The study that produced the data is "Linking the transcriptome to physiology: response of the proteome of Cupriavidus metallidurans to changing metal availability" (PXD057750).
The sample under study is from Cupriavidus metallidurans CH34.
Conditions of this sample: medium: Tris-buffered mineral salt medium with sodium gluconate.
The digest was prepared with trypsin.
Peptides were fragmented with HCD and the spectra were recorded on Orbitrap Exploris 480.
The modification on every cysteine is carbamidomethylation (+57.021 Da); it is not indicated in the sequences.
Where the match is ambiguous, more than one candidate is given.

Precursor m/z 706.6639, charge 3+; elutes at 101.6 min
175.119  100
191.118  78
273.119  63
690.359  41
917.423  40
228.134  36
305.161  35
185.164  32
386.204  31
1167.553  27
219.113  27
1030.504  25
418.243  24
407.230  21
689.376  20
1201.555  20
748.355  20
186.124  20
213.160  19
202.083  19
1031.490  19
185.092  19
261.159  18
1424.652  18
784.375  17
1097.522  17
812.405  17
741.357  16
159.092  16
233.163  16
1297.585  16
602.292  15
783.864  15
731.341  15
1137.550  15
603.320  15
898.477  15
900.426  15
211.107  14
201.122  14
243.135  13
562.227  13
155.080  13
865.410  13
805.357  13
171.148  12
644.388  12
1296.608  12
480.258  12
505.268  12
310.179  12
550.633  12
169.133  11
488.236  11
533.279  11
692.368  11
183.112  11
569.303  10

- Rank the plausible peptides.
  AFTTMAAQEHLWEYYTR
Posterior probability: 0.99

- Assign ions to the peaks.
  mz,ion
159.092,W immonium
175.119,y1
191.118,a2
219.113,b2
602.292,y4
731.341,y5
748.355,y11(2+)
783.864,y12(2+)
805.357,b8-17
917.423,y6
1030.504,y7
1167.553,y8
1201.555,b11
1296.608,y9
1424.652,y10

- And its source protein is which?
  4-oxalmesaconate hydratase (Rmet_4204, Q1LFK5), residues 194 to 210.

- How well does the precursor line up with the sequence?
  Calculated m/z 706.6632 implies an error of +1.0 ppm.

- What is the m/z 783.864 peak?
  Peak at m/z 783.864, assigned y12(2+): the last 12 residues (AAQEHLWEYYTR), charge 2+.

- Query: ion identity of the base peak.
  m/z 175.119, ion y1, the last residue (R), charge 1+.